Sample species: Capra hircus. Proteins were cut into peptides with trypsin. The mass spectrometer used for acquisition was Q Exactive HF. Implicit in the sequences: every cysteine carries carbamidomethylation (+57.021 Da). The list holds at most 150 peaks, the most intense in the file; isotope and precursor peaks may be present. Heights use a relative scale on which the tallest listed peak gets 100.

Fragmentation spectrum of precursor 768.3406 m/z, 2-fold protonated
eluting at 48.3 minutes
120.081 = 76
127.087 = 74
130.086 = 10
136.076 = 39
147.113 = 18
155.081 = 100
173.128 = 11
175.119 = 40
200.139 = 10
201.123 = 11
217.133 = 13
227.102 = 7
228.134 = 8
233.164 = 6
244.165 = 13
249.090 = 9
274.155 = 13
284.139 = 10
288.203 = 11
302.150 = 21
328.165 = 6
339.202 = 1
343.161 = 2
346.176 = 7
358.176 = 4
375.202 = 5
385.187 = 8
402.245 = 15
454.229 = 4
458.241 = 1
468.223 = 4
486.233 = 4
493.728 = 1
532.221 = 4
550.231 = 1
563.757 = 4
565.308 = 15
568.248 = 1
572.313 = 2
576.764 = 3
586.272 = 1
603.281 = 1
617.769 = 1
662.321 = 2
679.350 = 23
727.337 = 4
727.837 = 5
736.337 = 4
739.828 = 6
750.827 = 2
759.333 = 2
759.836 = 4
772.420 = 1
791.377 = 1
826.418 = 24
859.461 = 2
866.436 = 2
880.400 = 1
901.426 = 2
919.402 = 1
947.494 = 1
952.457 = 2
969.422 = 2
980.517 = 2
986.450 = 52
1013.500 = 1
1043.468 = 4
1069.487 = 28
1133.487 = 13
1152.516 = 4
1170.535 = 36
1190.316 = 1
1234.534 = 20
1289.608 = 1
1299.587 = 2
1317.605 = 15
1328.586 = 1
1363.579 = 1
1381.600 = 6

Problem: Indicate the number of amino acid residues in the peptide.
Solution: The peptide is 12 residues long.

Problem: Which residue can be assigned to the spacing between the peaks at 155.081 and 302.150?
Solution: The separation is 147.069, consistent with phenylalanine (F) at residue mass 147.068.

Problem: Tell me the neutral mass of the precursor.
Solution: It is 1534.667 Da, since (m/z − 1.00728) × 2 gives that value.

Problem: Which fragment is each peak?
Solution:
- 175.12: y1
- 288.20: y2
- 402.25: y3
- 565.31: y4
- 679.35: y5
- 826.42: y6
- 986.45: y7
- 493.73: y7++
- 1133.49: y8
- 1234.53: y9
- 617.77: y9++
- 1381.60: y10
- 739.83: y11++
- 155.08: b2
- 302.15: b3
- 550.23: b5
- 662.32: y5-NH3
- 969.42: y7-NH3
- 1069.49: y8-CH4SO
- 1170.54: y9-CH4SO
- 1317.61: y10-CH4SO
- 1363.58: y10-H2O
- 284.14: b3-H2O
- 385.19: b4-H2O
- 486.23: b5-CH4SO
- 532.22: b5-H2O
- 127.09: a2
- 274.16: a3
- 736.34: prec-CH4SO++
- 759.33: prec-H2O++
- 200.14: int(NI-CO)
- 228.13: int(NI)
- 249.09: int(TM(ox))
- 328.17: int(PFT-H2O)
- 346.18: int(PFT)
- 120.08: Imm-F
- 136.08: Imm-Y

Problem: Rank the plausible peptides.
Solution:
#1 GPFTM(ox)CFNYNIR (99%)

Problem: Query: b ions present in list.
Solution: b2, b3 and b5.

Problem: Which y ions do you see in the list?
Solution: y1, y2, y3, y4, y5, y6, y7, y8, y9, y10 and y11.

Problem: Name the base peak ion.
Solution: Ion: b2. m/z: 155.081. Corresponds to the first 2 residues (GP), charge 1+.